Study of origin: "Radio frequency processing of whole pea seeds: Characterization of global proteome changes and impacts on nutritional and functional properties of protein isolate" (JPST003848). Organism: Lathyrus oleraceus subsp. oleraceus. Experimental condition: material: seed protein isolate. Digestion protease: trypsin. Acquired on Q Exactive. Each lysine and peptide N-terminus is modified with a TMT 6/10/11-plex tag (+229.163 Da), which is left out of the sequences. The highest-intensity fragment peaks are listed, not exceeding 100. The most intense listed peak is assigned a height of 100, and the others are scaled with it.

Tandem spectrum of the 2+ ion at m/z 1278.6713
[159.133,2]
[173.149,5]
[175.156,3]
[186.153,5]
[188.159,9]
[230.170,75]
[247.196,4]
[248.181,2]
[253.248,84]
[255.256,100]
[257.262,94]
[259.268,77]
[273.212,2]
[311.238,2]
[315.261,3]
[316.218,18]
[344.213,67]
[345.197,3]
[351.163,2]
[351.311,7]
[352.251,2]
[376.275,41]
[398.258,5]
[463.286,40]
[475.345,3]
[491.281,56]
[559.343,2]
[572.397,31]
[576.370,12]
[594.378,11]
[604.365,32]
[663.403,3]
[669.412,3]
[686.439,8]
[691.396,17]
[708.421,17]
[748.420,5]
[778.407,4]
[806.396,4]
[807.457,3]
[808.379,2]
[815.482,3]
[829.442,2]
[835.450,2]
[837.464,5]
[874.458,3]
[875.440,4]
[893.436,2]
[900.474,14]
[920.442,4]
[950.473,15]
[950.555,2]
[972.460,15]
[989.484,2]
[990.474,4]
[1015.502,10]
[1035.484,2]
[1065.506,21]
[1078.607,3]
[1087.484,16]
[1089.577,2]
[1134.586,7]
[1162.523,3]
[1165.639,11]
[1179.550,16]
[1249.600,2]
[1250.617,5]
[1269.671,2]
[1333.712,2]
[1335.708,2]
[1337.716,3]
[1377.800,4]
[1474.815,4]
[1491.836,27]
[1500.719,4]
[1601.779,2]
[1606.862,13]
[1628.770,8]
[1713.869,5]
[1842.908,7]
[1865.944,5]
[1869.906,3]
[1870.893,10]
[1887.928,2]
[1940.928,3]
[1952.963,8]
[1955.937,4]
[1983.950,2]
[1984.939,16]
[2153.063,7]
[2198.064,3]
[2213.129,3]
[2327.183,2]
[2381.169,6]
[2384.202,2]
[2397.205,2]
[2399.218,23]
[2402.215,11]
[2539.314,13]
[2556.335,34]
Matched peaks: 230.170 tag ion; 344.213 b1; 491.281 b2; 376.275 y1; 463.286 a2; 2556.335 precursor; 604.365 b3; 572.397 y3; 1491.836 y11; 1065.506 b8; 316.218 a1; 691.396 b4; 1179.550 b9; 1984.939 b16; 950.473 b7; 1606.862 y12; 576.370 a3; 1165.639 y8; 1870.893 b15; 686.439 y4; 1952.963 y16; 1842.908 a15; 837.464 y5; 748.420 b5; 1865.944 y15; 1474.815 y11-NH3; 1377.800 y10; 663.403 a4; 1078.607 y7; 807.457 a6; 669.412 y4-NH3; 475.345 y2; 1162.523 b9-NH3; 2213.129 y18; 1269.671 precursor-H2O++; 835.450 b6; 950.555 y6
Putative peptide: NFLSGSDDNVISQIENPVK, carrying a sodium ion in place of a proton (+21.982 Da) at an undetermined site
Confidence in the match: strong, 90%
Precursor neutral mass: 2555.328 Da